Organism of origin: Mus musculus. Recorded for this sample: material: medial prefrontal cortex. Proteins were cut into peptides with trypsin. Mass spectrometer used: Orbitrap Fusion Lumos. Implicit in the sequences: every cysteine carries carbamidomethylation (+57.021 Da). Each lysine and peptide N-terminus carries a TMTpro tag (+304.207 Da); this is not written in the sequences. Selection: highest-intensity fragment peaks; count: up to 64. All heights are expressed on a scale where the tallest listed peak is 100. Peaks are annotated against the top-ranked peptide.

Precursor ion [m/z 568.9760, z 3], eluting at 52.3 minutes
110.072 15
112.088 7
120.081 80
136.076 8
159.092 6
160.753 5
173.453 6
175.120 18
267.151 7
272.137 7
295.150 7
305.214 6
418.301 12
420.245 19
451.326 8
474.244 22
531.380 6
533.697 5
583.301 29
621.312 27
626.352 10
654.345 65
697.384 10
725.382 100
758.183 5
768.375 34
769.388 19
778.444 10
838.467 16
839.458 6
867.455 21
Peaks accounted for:
y1: 175.120
y4: 474.244
y5: 621.312
y6: 768.375
y7: 867.455
b1: 420.245
b2: 583.301
b3: 654.345
b4: 725.382
b5: 838.467
y2-NH3: 272.137
a3: 626.352
a4: 697.384
R-NH3 immonium: 112.088
F immonium: 120.081
Y immonium: 136.076
intact tag: 305.214
Sequence: DYAAIVFFANNR, probability 99%
Chemical formula: C73[13C]7H118N18[15N]2O21; Precursor mass error: +6.2 ppm; Backbone bonds with an ion: 9 of 11; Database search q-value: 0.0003; From protein: Acidic fibroblast growth factor intracellular-binding protein (Fibp, Q9JI19); Residues: 172-183; Organism: Mus musculus; Measured neutral mass: 1703.906 Da